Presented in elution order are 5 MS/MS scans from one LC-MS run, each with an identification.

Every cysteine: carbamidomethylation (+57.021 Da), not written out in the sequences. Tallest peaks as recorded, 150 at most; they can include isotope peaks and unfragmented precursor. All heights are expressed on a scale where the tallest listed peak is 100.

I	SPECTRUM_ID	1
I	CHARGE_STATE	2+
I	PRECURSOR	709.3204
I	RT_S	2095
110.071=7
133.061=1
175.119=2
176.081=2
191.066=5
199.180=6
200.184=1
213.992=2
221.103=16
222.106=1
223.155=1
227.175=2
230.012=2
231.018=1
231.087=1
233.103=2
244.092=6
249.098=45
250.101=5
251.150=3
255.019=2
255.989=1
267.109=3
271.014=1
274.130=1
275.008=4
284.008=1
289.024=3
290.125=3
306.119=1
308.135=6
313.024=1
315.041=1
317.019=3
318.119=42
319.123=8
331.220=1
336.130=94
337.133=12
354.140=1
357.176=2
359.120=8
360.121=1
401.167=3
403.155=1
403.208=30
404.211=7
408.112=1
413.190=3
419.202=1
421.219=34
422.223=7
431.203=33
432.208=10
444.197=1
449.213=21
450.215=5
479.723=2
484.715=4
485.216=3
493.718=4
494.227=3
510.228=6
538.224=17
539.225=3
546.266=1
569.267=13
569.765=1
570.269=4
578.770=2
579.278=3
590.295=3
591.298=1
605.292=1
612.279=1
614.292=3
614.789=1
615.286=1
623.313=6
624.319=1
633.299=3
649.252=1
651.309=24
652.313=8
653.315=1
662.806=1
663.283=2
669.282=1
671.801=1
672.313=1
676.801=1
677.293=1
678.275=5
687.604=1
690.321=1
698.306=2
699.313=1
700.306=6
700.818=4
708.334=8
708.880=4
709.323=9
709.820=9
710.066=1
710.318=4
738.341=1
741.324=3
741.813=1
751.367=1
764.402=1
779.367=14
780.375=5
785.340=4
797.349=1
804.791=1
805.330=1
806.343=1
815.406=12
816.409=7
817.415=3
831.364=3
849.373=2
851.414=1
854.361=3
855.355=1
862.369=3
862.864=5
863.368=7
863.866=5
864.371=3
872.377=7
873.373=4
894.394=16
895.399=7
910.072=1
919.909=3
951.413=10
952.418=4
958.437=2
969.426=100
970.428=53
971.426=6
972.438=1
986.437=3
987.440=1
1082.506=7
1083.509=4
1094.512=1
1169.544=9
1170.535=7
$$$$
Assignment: [Gln->pyro-Glu]-QHSLPSSEHLGADG
Conf.: firm, 99%
Lower-ranked matches: none in contention
Theoretical neutral mass: 1416.6270 Da
Order not fixed by the main ion series: Q1-H2, L10-G11
Peak labels: 191.066: y2, 569.267: y6, 698.306: y7, 785.340: y8, 872.377: y9, 969.426: y10, 1082.506: y11, 1169.544: y12, 249.098: b2, 336.130: b3, 449.213: b4, 546.266: b5, 633.299: b6, 849.373: b8, 986.437: b9, 493.718: b9++, 578.770: b11++, 614.292: b12++, 671.801: b13++, 244.092: y3-H2O, 854.361: y9-H2O, 951.413: y10-H2O, 231.087: b2-H2O, 318.119: b3-H2O, 431.203: b4-H2O, 615.286: b6-H2O, 831.364: b8-H2O, 484.715: b9-H2O++, 605.292: b12-H2O++, 662.806: b13-H2O++, 663.283: b13-NH3++, 221.103: a2, 308.135: a3, 421.219: a4, 958.437: a9, 709.323: p++, 223.155: int HL-CO, 251.150: int HL, 267.109: int EH, 354.140: int SEH, 357.176: int LGAD, 401.167: int PSSE, 538.224: int PSSEH, 651.309: int PSSEHL, 110.071: imm(H), 222.106: a2 iso1, 250.101: b2 iso1, 319.123: b3-H2O iso1, 337.133: b3 iso1, 422.223: a4 iso1, 432.208: b4-H2O iso1, 450.215: b4 iso1, 485.216: b9-H2O++ iso1, 539.225: int PSSEH iso1, 570.269: y6 iso1, 614.789: b12++ iso1, 652.313: int PSSEHL iso1, 653.315: int PSSEHL iso2, 699.313: y7 iso1, 709.820: p++ iso1, 710.318: p++ iso2, 873.373: y9 iso1, 952.418: y10-H2O iso1, 970.428: y10 iso1, 971.426: y10 iso2, 987.440: b9 iso1, 1083.509: y11 iso1

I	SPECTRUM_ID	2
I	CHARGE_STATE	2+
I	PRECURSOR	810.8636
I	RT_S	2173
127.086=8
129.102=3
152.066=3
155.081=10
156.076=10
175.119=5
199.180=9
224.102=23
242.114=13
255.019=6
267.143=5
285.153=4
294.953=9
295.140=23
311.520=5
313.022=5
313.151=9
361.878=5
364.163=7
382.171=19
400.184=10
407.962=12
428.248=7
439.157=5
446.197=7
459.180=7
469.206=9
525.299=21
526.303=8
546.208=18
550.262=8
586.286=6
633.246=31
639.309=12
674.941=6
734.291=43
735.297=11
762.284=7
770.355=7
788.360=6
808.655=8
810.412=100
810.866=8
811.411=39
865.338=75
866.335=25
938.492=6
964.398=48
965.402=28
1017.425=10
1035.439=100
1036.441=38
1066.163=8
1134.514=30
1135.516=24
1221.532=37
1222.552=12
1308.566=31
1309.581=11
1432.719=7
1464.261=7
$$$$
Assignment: GPSASSVAVMTSSTSDH
Conf.: firm, 99%
Lower-ranked matches: none in contention
Theoretical neutral mass: 1619.7097 Da
Order not fixed by the main ion series: G1-P2, T14-D16
Peak labels: 156.076: y1, 459.180: y4, 546.208: y5, 633.246: y6, 734.291: y7, 865.338: y8, 964.398: y9, 1035.439: y10, 1134.514: y11, 1221.532: y12, 1308.566: y13, 155.081: b2, 242.114: b3, 313.151: b4, 400.184: b5, 586.286: b7, 1017.425: y10-H2O, 224.102: b3-H2O, 295.140: b4-H2O, 382.171: b5-H2O, 469.206: b6-H2O, 639.309: b8-H2O, 127.086: a2, 285.153: a4, 735.297: y7 iso1, 866.335: y8 iso1, 965.402: y9 iso1, 1036.441: y10 iso1, 1135.516: y11 iso1

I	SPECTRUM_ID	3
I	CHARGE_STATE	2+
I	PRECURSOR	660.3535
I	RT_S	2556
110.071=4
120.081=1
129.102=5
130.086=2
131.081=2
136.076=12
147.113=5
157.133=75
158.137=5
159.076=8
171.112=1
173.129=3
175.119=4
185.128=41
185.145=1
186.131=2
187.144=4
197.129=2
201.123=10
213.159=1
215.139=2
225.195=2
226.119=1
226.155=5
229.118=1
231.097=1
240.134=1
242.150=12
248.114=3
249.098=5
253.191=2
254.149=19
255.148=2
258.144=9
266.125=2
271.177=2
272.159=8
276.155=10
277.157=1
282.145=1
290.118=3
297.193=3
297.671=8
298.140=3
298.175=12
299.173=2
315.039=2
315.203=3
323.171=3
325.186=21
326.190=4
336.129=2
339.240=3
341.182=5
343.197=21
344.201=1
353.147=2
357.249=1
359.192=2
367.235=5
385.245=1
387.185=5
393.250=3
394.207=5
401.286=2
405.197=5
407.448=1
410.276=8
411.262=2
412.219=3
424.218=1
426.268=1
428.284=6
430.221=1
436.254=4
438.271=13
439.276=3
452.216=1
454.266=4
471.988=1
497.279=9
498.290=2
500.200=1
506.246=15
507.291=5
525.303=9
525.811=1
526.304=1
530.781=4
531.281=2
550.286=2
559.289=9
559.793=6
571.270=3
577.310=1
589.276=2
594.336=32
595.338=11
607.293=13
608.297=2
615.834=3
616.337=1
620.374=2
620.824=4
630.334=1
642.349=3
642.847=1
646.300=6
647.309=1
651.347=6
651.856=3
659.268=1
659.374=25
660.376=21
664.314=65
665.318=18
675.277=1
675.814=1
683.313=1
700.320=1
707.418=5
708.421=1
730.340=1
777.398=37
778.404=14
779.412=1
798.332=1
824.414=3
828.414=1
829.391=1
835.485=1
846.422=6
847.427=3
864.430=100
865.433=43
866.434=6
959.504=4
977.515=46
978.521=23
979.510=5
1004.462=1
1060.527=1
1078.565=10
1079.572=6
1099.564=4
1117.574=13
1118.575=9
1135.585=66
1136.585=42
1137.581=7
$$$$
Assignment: ALGTLSLGTTEEK
Conf.: firm, 99%
Lower-ranked matches: none in contention
Theoretical neutral mass: 1318.6980 Da
Order not fixed by the main ion series: A1-L2
Peak labels: 147.113: y1, 276.155: y2, 405.197: y3, 506.246: y4, 607.293: y5, 664.314: y6, 777.398: y7, 864.430: y8, 977.515: y9, 1078.565: y10, 1135.585: y11, 185.128: b2, 242.150: b3, 343.197: b4, 129.102: y1-H2O, 130.086: y1-NH3, 258.144: y2-H2O, 387.185: y3-H2O, 646.300: y6-H2O, 846.422: y8-H2O, 959.504: y9-H2O, 530.781: y10-H2O++, 1117.574: y11-H2O, 559.289: y11-H2O++, 615.834: y12-H2O++, 325.186: b4-H2O, 438.271: b5-H2O, 525.303: b6-H2O, 157.133: a2, 315.203: a4, 651.347: p-H2O++, 131.081: int GT-CO, 159.076: int GT, 171.112: int LG, 173.129: int LS-CO, 187.144: int TL-CO, 197.129: int TL-H2O, 201.123: int LS, 215.139: int TL, 231.097: int TE, 254.149: int LGT-H2O, 272.159: int LGT, 359.192: int GTLS, 385.245: int LGTL, 158.137: a2 iso1, 186.131: b2 iso1, 277.157: y2 iso1, 326.190: b4-H2O iso1, 344.201: b4 iso1, 439.276: b5-H2O iso1, 526.304: b6-H2O iso1, 531.281: y10-H2O++ iso1, 559.793: y11-H2O++ iso1, 608.297: y5 iso1, 616.337: y12-H2O++ iso1, 647.309: y6-H2O iso1, 665.318: y6 iso1, 778.404: y7 iso1, 779.412: y7 iso2, 847.427: y8-H2O iso1, 865.433: y8 iso1, 866.434: y8 iso2, 978.521: y9 iso1, 1079.572: y10 iso1, 1118.575: y11-H2O iso1, 1136.585: y11 iso1, 1137.581: y11 iso2

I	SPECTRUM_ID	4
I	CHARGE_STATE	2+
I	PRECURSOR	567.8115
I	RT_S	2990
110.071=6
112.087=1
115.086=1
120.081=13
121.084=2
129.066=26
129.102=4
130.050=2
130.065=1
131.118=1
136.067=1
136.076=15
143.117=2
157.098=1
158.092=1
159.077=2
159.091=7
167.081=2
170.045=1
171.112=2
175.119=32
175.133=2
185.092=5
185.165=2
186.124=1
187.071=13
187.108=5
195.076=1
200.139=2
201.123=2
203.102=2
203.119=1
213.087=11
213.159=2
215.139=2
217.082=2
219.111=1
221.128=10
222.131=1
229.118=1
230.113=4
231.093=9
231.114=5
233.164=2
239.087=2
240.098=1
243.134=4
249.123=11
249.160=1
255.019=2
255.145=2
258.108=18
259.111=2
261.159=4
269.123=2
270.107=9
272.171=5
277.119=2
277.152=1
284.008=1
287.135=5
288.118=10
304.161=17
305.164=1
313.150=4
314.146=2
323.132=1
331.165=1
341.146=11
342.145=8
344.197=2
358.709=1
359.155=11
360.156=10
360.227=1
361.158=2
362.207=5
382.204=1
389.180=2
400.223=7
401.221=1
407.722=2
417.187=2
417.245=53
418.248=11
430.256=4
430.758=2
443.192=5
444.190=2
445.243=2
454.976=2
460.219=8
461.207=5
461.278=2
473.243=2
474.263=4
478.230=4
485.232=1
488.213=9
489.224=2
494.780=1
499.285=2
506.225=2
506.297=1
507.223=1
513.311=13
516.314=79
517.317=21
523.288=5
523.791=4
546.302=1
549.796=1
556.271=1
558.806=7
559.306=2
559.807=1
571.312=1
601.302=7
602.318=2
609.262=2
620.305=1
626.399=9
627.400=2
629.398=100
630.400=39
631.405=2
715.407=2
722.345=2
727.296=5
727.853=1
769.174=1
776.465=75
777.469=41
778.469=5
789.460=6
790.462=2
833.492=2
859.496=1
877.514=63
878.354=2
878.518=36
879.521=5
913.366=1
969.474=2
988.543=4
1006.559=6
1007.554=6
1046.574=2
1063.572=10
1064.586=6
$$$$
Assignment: AGETFLVLER
Conf.: firm, 99%
Lower-ranked matches: none in contention
Theoretical neutral mass: 1133.6081 Da
Order not fixed by the main ion series: none
Peak labels: 175.119: y1, 304.161: y2, 417.245: y3, 516.314: y4, 629.398: y5, 776.465: y6, 877.514: y7, 1006.559: y8, 1063.572: y9, 129.066: b2, 258.108: b3, 359.155: b4, 506.225: b5, 158.092: y1-NH3, 287.135: y2-NH3, 400.223: y3-NH3, 499.285: y4-NH3, 859.496: y7-H2O, 430.256: y7-H2O++, 988.543: y8-H2O, 494.780: y8-H2O++, 523.288: y9-H2O++, 240.098: b3-H2O, 341.146: b4-H2O, 488.213: b5-H2O, 601.302: b6-H2O, 230.113: a3, 478.230: a5, 558.806: p-H2O++, 159.077: int GE-CO, 185.165: int LV-CO, 187.071: int GE, 213.159: int LV, 215.139: int LE-CO, 221.128: int TF-CO, 231.114: int TF-H2O, 233.164: int FL-CO, 243.134: int LE, 249.123: int TF, 261.159: int FL, 270.107: int GET-H2O, 288.118: int GET, 344.197: int TFL-H2O, 360.227: int FLV, 362.207: int TFL, 461.278: int TFLV, 112.087: imm(R-NH3), 120.081: imm(F), 121.084: imm(F) iso1, 222.131: int TF-CO iso1, 259.111: b3 iso1, 305.164: y2 iso1, 418.248: y3 iso1, 430.758: y7-H2O++ iso1, 507.223: b5 iso1, 517.317: y4 iso1, 523.791: y9-H2O++ iso1, 559.306: p-H2O++ iso1, 559.807: p-H2O++ iso2, 630.400: y5 iso1, 631.405: y5 iso2, 777.469: y6 iso1, 778.469: y6 iso2, 878.518: y7 iso1, 879.521: y7 iso2, 1007.554: y8 iso1

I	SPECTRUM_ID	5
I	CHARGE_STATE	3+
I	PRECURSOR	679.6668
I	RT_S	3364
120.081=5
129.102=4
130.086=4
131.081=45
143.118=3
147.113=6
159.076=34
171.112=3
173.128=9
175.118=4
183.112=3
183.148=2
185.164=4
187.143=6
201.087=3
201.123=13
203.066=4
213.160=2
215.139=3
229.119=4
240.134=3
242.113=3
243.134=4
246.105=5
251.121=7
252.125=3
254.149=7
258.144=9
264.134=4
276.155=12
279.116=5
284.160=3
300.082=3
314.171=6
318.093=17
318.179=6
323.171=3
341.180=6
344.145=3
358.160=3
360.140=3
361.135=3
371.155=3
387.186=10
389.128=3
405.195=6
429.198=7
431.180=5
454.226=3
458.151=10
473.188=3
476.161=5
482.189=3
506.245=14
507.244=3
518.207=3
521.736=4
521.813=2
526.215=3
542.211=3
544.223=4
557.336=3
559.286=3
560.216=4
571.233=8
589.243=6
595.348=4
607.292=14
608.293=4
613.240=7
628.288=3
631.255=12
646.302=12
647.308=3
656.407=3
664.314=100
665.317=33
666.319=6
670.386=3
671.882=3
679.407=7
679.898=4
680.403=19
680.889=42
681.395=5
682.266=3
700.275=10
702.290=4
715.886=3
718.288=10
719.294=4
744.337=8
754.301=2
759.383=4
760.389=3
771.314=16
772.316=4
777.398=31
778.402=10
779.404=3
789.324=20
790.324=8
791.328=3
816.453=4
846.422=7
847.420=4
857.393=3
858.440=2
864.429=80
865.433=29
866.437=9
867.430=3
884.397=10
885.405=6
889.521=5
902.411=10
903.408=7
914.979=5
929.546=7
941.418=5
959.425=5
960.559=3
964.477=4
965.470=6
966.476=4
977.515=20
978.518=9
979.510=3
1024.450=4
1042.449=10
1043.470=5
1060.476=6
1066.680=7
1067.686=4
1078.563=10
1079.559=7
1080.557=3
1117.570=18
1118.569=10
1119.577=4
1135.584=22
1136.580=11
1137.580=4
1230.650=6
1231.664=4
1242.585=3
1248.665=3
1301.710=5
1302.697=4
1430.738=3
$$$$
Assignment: SASDDLEALGTLSLGTTEEK
Conf.: firm, 99%
Lower-ranked matches: none in contention
Theoretical neutral mass: 2035.9797 Da
Order not fixed by the main ion series: S1-A2
Peak labels: 147.113: y1, 276.155: y2, 405.195: y3, 506.245: y4, 607.292: y5, 664.314: y6, 777.398: y7, 864.429: y8, 977.515: y9, 1078.563: y10, 1135.584: y11, 1248.665: y12, 159.076: b2, 246.105: b3, 361.135: b4, 476.161: b5, 589.243: b6, 718.288: b7, 789.324: b8, 902.411: b9, 959.425: b10, 1060.476: b11, 129.102: y1-H2O, 130.086: y1-NH3, 258.144: y2-H2O, 387.186: y3-H2O, 646.302: y6-H2O, 759.383: y7-H2O, 846.422: y8-H2O, 1117.570: y11-H2O, 559.286: y11-H2O++, 1230.650: y12-H2O, 1430.738: y14-H2O, 458.151: b5-H2O, 571.233: b6-H2O, 700.275: b7-H2O, 771.314: b8-H2O, 884.397: b9-H2O, 941.418: b10-H2O, 1242.585: b13-H2O, 131.081: a2, 143.118: int LG-CO, 171.112: int LG, 173.128: int LS-CO, 183.112: int LS-H2O, 187.143: int TL-CO, 201.087: int EA, 201.123: int LS, 203.066: int SD, 215.139: int TL, 229.119: int DL, 243.134: int LE, 300.082: int SDD-H2O, 314.171: int LEA, 318.093: int SDD, 344.145: int DDL, 358.160: int DLE, 360.140: int TEE, 389.128: int ASDD, 429.198: int DLEA, 431.180: int SDDL, 473.188: int DDLE, 507.244: y4 iso1, 608.293: y5 iso1, 647.308: y6-H2O iso1, 665.317: y6 iso1, 666.319: y6 iso2, 719.294: b7 iso1, 760.389: y7-H2O iso1, 772.316: b8-H2O iso1, 778.402: y7 iso1, 779.404: y7 iso2, 790.324: b8 iso1, 791.328: b8 iso2, 847.420: y8-H2O iso1, 865.433: y8 iso1, 866.437: y8 iso2, 885.405: b9-H2O iso1, 903.408: b9 iso1, 978.518: y9 iso1, 1079.559: y10 iso1, 1080.557: y10 iso2, 1118.569: y11-H2O iso1, 1119.577: y11-H2O iso2, 1136.580: y11 iso1, 1137.580: y11 iso2

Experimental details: The sample was taken from Homo sapiens. Precursors were fragmented using HCD.